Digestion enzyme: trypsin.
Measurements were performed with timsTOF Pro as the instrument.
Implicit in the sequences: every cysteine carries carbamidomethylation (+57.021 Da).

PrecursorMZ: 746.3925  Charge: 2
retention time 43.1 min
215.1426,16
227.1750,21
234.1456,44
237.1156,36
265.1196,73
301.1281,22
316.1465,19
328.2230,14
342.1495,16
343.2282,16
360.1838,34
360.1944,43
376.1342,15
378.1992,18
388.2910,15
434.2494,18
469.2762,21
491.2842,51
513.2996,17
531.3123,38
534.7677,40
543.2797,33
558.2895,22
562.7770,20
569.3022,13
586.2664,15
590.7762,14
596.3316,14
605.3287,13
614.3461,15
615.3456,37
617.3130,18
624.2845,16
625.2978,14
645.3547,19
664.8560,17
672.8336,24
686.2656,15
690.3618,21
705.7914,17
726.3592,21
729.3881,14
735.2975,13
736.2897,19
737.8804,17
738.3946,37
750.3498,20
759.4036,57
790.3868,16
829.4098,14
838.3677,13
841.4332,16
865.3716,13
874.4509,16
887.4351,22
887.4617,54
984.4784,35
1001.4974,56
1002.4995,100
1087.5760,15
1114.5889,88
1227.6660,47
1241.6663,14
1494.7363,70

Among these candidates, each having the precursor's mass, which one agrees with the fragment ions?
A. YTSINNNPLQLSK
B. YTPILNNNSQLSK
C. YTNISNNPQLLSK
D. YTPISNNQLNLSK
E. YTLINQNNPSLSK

E, that is, YTLINQNNPSLSK. Matches (b and y ions) = 5 for A, 5 for B, 5 for C, 6 for D and 14 for E.

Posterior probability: 99%
Fragment assignments:
227.1750  internal LI
234.1456  y2
265.1196  b2
328.2230  internal TLI
360.1944  b3-H2O
378.1992  b3
469.2762  internal LINQ
491.2842  b4
513.2996  y5-H2O
531.3123  y5
605.3287  b5
614.3461  y11(2+)
645.3547  y6
664.8560  y12(2+)
737.8804  prec-NH3(2+)
759.4036  y7
829.4098  b7-H2O
887.4617  y8
984.4784  y9-NH3
1001.4974  y9
1114.5889  y10
1227.6660  y11